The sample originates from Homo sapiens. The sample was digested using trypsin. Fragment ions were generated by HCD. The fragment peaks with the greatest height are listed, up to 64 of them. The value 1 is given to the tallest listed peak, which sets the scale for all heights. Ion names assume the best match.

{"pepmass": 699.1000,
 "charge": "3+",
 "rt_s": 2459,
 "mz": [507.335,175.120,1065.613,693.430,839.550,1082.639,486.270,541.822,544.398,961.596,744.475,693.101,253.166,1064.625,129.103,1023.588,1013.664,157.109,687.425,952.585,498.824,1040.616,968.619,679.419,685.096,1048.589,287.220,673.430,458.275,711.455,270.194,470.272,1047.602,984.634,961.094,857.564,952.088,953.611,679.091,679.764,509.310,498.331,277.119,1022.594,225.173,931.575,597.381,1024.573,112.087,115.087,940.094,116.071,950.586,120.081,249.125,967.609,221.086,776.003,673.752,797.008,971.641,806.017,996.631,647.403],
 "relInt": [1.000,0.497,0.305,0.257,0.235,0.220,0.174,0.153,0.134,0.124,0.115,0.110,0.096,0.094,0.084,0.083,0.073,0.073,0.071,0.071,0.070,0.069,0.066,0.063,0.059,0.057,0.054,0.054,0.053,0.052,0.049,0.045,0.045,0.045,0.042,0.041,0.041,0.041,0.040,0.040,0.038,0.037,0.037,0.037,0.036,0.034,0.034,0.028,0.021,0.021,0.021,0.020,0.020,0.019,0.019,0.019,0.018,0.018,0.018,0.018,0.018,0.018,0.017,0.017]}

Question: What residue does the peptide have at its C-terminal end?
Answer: Arginine, i.e. R.

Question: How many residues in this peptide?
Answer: Residues: 17.

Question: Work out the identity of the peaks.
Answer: {"175.120": "y1 +R", "544.398": "y4 +LKK", "744.475": "y6 +AE", "1013.664": "y8 +LR", "507.335": "y8^2+", "270.194": "b2 +RL", "486.270": "b4 +SE", "967.609": "b8", "1082.639": "b9 +D", "541.822": "b9^2+", "961.094": "b16^2+", "157.109": "y1-18", "996.631": "y8-17", "498.331": "y8-18^2+", "498.824": "y8-17^2+", "797.008": "y13-17^2+", "253.166": "b2-17", "950.586": "b8-17", "1064.625": "b9-18", "1065.613": "b9-17", "952.088": "b16-18^2+", "952.585": "b16-17^2+", "458.275": "a4", "693.101": "precursor-18^3+", "693.430": "precursor-17^3+", "470.272": "LRAE internal", "112.087": "imm. R-17"}

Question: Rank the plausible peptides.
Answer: RLSELRVIDLRAELKKR - 99%

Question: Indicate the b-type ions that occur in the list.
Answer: b2, b4, b8, b9 and b16.

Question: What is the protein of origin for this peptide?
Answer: Scaffold attachment factor B2 (SAFB2, Q14151), residues 29 to 45.

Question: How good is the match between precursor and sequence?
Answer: Computed m/z 699.0989, giving +1.5 ppm error.